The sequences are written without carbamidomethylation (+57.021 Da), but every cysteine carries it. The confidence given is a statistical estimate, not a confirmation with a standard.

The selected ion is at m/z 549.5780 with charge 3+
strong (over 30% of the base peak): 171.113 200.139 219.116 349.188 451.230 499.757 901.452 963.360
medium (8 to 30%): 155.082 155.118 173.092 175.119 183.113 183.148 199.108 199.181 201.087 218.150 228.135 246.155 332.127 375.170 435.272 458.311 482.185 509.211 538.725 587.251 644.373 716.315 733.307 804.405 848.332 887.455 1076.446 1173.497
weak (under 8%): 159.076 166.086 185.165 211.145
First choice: NIM(ox)VPIDDSHCSSR
Probability correct: 99%
Modifications: oxidation on M3; Monoisotopic mass: 1645.7188 Da; Intensity explained: 33%; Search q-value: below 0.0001; Protein match: Universal stress protein (uspA9, Q1LF16); Species: Cupriavidus metallidurans; Order not fixed by the main ion series: N1-I2, S9-H10
Fragment assignments:
y(1)	175.119
y(3)	349.188
y(4)	509.211
y(6)	733.307
y(7)	848.332
y(8)	963.360
y(8)^2	482.185
y(9)	1076.446
y(9)^2	538.725
y(10)	1173.497
y(10)^2	587.251
b(2)	228.135
b(3)	375.170
a(2)	200.139
Probable co-eluting peptide: TPPCADALVR, charge 2, m/z 550.28; its peaks: b(2) 199.108, y(4) 458.311, y(6) 644.373, y(7) 804.405, y(8) 901.452

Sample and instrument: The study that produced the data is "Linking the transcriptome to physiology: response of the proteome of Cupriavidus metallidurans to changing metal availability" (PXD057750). The sample was taken from Cupriavidus metallidurans CH34. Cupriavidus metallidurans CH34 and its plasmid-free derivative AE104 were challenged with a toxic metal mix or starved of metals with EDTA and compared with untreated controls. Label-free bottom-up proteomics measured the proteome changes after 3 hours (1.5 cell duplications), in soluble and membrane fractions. Sample conditions: medium: Tris-buffered mineral salt medium with sodium gluconate. The sample was digested using trypsin. Instrument and fragmentation method: Orbitrap Exploris 480, HCD.